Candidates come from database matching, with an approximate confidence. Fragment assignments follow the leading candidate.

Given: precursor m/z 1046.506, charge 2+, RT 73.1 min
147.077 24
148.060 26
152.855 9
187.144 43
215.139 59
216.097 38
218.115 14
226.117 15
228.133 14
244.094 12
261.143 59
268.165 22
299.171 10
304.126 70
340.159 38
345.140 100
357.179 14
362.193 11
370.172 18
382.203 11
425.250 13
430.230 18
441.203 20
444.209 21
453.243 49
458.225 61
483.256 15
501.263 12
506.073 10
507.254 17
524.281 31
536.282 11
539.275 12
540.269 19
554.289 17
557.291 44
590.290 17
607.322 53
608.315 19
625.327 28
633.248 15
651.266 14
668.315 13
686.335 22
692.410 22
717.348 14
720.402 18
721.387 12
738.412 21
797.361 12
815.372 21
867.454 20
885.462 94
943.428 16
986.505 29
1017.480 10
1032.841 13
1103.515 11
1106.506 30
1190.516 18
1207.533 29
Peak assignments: b3 = 345.140; y8 = 885.462; b4 = 458.225; int TL = 215.139; y2 = 261.143; int PQNL = 453.243; b5 = 557.291; int TL-CO = 187.144; int PQN = 340.159; b2 = 216.097; int PQNLA = 524.281; b9 = 1106.506; y9 = 986.505; b10 = 1207.533; int PQNLAT = 625.327; y1 = 148.060; b6 = 686.335; b7 = 815.372; y8-H2O = 867.454; b4-NH3 = 441.203; b5-NH3 = 540.269; b10-NH3 = 1190.516; a4 = 430.230; b8 = 943.428; int PQ = 226.117; int NL = 228.133; b6-H2O = 668.315; b5-H2O = 539.275; int NE = 244.094; b7-H2O = 797.361; y3 = 362.193; int NLA = 299.171
Best candidate: TNEIVEEQYTPQNLATLE
Est. probability: 99%
Chemical formula: C90H142N22O35 | Monoisotopic mass: 2091.0008 Da | Intensity explained: 65% | Taxon: Bos taurus | Neutral mass: 2090.997 Da | Cleavage: one end was not made by the enzyme | Residues whose order the peaks leave open: T1-N2, P11-A15

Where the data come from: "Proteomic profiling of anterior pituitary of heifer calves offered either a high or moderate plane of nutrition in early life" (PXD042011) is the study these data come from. The biological source of the sample is Bos taurus. Conditions of this sample: material: anterior pituitary; time: 21 weeks of age. Protein digestion was performed with trypsin. The measurements used Q Exactive HF as the mass spectrometer and HCD for fragmentation.